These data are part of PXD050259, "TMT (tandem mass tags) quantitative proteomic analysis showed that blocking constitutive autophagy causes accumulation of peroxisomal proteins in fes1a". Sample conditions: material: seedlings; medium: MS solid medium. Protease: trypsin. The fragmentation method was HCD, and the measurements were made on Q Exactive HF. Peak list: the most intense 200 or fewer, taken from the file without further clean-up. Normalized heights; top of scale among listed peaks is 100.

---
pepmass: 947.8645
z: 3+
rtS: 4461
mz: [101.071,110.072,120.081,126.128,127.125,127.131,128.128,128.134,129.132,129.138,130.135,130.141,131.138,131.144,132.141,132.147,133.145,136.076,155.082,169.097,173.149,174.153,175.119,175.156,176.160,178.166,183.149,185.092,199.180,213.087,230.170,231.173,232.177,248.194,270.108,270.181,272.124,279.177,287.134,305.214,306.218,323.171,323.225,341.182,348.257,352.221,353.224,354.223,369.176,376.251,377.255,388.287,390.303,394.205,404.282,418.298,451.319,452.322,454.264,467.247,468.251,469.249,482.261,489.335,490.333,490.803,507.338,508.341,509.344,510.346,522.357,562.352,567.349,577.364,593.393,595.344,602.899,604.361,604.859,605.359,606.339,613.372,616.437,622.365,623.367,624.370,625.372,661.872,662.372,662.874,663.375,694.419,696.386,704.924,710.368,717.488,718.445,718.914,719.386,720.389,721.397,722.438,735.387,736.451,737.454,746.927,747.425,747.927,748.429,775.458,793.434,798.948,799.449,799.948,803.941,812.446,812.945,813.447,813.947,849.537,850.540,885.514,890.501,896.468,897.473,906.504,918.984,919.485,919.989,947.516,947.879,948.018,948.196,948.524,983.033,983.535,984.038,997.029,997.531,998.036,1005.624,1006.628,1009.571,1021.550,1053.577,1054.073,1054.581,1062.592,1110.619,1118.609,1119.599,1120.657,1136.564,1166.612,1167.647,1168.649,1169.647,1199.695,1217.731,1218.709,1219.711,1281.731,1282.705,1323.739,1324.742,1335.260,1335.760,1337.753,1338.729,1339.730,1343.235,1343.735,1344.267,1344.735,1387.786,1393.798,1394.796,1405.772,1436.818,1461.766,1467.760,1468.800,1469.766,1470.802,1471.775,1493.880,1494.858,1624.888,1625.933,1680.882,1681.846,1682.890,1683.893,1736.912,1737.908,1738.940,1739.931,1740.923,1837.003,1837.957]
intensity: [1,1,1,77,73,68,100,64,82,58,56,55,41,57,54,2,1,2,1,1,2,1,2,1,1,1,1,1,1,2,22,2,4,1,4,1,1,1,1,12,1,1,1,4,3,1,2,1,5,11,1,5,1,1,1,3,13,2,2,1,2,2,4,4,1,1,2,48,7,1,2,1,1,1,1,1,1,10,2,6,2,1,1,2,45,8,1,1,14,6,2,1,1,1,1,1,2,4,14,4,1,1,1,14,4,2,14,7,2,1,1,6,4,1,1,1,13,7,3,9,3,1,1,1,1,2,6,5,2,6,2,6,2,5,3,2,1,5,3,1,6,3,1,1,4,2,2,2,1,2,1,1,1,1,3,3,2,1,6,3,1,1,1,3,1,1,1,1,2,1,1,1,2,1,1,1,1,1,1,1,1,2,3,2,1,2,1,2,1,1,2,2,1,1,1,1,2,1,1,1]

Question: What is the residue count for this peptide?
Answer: Residues: 19.

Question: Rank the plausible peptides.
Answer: {"[+304.2071]-ALDDGK[+304.2071]DLGMPDGVLIN[+0.9840]GK[+304.2071]": 0.99}

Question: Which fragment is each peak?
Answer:
- 451.32: y1
- 508.34: y2
- 623.37: y3
- 736.45: y4
- 849.54: y5
- 1005.62: y7
- 1120.66: y8
- 1405.77: y11
- 376.25: b1
- 489.34: b2
- 604.36: b3
- 719.39: b4
- 1323.74: b7
- 662.37: b7 2+
- 1436.82: b8
- 718.91: b8 2+
- 747.43: b9 2+
- 1624.89: b10
- 812.95: b10 2+
- 918.98: b12 2+
- 997.03: b14 2+
- 1053.58: b15 2+
- 490.33: y2-H2O
- 605.36: y3-H2O
- 606.34: y3-NH3
- 718.45: y4-H2O
- 1199.70: y9-H2O
- 1110.62: y16-H2O 2+
- 803.94: b10-H2O 2+
- 348.26: a1
- 185.09: int(PD-CO)
- 213.09: int(PD)
- 270.11: int(PDG)
- 270.18: int(GVL)
- 272.12: int(DGV)
- 369.18: int(PDGV)
- 482.26: int(PDGVL)
- 595.34: int(PDGVLI)
- 305.21: whole tag
- 126.13: reporter
- 127.13: reporter
- 127.13: reporter
- 128.13: reporter
- 128.13: reporter
- 129.13: reporter
- 129.14: reporter
- 130.14: reporter
- 130.14: reporter
- 131.14: reporter
- 131.14: reporter
- 132.14: reporter
- 132.15: reporter
- 133.15: reporter
- 306.22: whole tag iso1
- 377.26: b1 iso1
- 452.32: y1 iso1
- 509.34: y2 iso1
- 510.35: y2 iso2
- 624.37: y3 iso1
- 625.37: y3 iso2
- 662.87: b7 2+ iso1
- 663.38: b7 2+ iso2
- 720.39: b4 iso1
- 721.40: b4 iso2
- 737.45: y4 iso1
- 747.93: b9 2+ iso1
- 748.43: b9 2+ iso2
- 813.45: b10 2+ iso1
- 813.95: b10 2+ iso2
- 850.54: y5 iso1
- 919.49: b12 2+ iso1
- 919.99: b12 2+ iso2
- 997.53: b14 2+ iso1
- 998.04: b14 2+ iso2
- 1006.63: y7 iso1
- 1054.07: b15 2+ iso1
- 1054.58: b15 2+ iso2
- 1324.74: b7 iso1

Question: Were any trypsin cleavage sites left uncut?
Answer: Total missed: 1 (after K6).

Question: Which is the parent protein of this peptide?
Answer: Monocopper oxidase-like protein SKU5 (SKU5, Q9SU40), residues 176 to 194 (not unique: other genes encoding it, 2).

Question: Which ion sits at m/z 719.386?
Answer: m/z 719.386: b4, the first 4 residues (ALDD), charge 1+.

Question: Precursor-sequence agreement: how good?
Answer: The error is -2.1 ppm, given a calculated m/z of 947.8665.